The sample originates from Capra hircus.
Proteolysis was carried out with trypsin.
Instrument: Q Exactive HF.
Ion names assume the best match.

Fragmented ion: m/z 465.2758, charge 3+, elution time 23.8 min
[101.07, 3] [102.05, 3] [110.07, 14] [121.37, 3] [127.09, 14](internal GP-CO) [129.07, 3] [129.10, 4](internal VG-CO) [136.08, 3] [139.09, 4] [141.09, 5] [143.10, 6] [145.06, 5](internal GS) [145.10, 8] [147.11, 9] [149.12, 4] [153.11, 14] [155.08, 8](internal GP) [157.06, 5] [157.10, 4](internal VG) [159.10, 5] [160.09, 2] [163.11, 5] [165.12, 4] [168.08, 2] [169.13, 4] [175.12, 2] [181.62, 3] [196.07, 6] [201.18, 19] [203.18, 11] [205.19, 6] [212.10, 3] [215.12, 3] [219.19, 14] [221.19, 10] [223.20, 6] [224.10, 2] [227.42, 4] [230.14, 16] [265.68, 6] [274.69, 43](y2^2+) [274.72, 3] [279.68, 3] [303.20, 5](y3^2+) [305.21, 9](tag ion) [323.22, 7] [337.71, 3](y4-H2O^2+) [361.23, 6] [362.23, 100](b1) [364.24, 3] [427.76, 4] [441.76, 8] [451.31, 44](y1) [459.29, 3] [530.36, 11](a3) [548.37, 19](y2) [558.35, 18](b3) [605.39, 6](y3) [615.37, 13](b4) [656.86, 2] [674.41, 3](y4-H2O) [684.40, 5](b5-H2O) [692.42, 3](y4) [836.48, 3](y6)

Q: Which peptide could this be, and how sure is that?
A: (itraq8)-GPVGSSGPK(itraq8) (high)

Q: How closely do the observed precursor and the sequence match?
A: m/z (calc) = 465.2802; error = -9.4 ppm.

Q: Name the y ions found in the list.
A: y1, y2, y3, y4 and y6.

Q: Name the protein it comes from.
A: Collagen type V alpha 2 chain (COL5A2, A0A452ECL1), residues 425 to 433 (other genes whose proteins hold it: 5).